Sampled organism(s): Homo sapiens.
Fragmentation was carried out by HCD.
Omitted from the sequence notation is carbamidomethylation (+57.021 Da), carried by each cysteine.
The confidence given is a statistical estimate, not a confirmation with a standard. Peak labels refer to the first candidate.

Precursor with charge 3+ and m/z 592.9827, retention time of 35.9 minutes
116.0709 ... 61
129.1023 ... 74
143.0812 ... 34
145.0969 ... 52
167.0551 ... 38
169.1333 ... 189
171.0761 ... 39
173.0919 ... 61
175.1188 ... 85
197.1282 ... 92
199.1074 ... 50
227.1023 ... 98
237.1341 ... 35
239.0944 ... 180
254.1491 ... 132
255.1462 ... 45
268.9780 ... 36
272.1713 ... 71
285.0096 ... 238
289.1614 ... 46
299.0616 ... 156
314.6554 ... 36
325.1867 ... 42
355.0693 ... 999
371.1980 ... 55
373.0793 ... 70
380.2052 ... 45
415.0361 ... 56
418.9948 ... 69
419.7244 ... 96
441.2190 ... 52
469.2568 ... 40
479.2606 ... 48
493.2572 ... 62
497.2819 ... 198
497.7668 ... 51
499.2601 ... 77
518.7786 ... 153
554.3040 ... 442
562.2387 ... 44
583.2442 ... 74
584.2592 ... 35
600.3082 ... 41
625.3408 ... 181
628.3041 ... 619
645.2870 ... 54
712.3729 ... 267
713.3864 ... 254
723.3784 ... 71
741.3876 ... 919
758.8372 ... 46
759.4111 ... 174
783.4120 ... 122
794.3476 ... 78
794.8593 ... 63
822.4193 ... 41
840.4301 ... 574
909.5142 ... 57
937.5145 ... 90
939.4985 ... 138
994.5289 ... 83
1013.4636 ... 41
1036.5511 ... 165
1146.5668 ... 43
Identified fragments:
* 143.0812 = internal AA
* 169.1333 = internal PV-CO
* 175.1188 = y1+
* 197.1282 = internal PV
* 254.1491 = internal PVG
* 255.1462 = y2-NH3+
* 272.1713 = y2+
* 314.6554 = b6++
* 325.1867 = internal PVGA
* 371.1980 = b7++
* 419.7244 = b8++
* 469.2568 = b9++
* 497.2819 = y4+
* 497.7668 = b10++
* 499.2601 = b5+
* 518.7786 = y11++
* 554.3040 = y5+
* 600.3082 = a6+
* 625.3408 = y6+
* 628.3041 = b6+
* 712.3729 = y7+
* 723.3784 = b7-H2O+
* 741.3876 = b7+
* 783.4120 = y8+
* 822.4193 = y9-H2O+
* 840.4301 = y9+
* 909.5142 = a9+
* 937.5145 = b9+
* 939.4985 = y10+
* 994.5289 = b10+
* 1036.5511 = y11+
Candidate sequences:
1. RAAAEELPVGASAGPQPR (prob. 0.99)
Modified residues: none
Formula: C75H125N25O25
Intensity explained: 60%
Bonds covered: 12 of 17
From protein: Beta-taxilin (TXLNB, Q8N3L3)
Position in protein: 656-673
Protein's organism: Homo sapiens